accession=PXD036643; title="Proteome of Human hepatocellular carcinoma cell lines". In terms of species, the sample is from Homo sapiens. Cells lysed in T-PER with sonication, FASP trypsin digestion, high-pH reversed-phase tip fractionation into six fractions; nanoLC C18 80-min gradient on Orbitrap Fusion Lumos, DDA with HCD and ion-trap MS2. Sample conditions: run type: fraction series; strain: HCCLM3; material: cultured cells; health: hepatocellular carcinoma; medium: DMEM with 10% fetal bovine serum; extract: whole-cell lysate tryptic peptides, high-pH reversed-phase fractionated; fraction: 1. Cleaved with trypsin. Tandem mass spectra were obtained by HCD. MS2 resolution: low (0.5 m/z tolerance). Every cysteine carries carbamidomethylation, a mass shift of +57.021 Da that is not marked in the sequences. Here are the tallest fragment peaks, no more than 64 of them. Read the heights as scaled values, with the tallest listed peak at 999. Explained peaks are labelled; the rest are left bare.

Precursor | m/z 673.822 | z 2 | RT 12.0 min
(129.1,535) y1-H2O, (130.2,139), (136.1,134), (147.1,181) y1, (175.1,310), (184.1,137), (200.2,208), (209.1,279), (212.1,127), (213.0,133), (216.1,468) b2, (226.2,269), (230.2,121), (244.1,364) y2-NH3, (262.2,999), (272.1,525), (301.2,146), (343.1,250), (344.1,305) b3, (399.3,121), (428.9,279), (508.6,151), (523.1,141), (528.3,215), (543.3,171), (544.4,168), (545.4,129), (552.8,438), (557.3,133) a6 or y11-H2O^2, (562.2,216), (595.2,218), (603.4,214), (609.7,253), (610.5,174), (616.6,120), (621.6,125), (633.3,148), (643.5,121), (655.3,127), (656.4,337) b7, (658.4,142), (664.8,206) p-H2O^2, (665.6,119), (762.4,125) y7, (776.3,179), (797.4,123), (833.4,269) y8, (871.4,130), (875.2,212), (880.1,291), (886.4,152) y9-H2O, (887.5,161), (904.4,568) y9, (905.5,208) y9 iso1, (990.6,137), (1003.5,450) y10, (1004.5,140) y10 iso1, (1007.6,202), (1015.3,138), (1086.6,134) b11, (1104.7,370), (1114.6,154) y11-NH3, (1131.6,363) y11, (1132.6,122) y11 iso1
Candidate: SQQVAAAAHEANK plus a sodium ion in place of a proton (+21.982 Da), site not determined
Confidence: very likely, 90%
Species: Homo sapiens; Neutral mass: 1345.629 Da